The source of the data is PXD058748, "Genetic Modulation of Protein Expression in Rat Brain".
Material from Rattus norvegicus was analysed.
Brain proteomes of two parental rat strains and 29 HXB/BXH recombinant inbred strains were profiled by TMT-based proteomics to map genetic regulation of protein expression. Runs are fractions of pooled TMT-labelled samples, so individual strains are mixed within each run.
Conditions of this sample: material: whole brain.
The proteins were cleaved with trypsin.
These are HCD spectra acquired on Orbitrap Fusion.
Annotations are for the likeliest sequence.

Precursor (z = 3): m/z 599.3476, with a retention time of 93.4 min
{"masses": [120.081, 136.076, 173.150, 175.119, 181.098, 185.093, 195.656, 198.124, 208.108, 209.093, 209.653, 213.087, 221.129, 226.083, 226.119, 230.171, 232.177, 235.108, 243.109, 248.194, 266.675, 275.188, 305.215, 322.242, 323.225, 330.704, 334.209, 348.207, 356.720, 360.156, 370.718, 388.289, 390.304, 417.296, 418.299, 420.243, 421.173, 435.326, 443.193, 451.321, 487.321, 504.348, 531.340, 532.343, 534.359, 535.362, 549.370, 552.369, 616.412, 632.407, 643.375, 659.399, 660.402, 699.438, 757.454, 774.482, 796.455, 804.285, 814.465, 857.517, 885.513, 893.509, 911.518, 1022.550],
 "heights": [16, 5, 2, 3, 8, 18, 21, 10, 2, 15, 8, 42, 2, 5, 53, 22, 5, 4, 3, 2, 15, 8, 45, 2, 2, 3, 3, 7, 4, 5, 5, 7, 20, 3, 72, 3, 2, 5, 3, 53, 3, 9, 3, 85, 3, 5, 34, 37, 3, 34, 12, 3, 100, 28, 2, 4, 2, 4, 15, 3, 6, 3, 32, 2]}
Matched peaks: 120.081 (imm(F)), 185.093 (PD-CO internal), 198.124 (QP-CO internal), 213.087 (PD internal), 226.119 (QP internal), 243.109 (NQ internal), 305.215 (intact tag), 360.156 (PDF internal), 390.304 (a(1)), 418.299 (b(1)), 451.321 (y(1)), 504.348 (a(2)), 532.343 (b(2)), 534.359 (y(2)-H2O), 552.369 (y(2)), 632.407 (a(3)), 643.375 (b(3)-NH3), 660.402 (b(3)), 699.438 (y(3)), 757.454 (b(4)), 796.455 (y(4)-H2O), 814.465 (y(4)), 857.517 (a(5)), 885.513 (b(5)), 893.509 (y(5)-H2O), 911.518 (y(5)), 1022.550 (y(6)-NH3)
Match: (tmtpro)-LNQPQPDFTK(tmtpro) [99%]
PTMs: a TMTpro tag on the N-terminus and a TMTpro tag on K10
Mass error: +4.7 ppm
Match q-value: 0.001
From protein: Unconventional myosin-Id (Myo1d, Q63357)
Location: 985-994
Species: Rattus norvegicus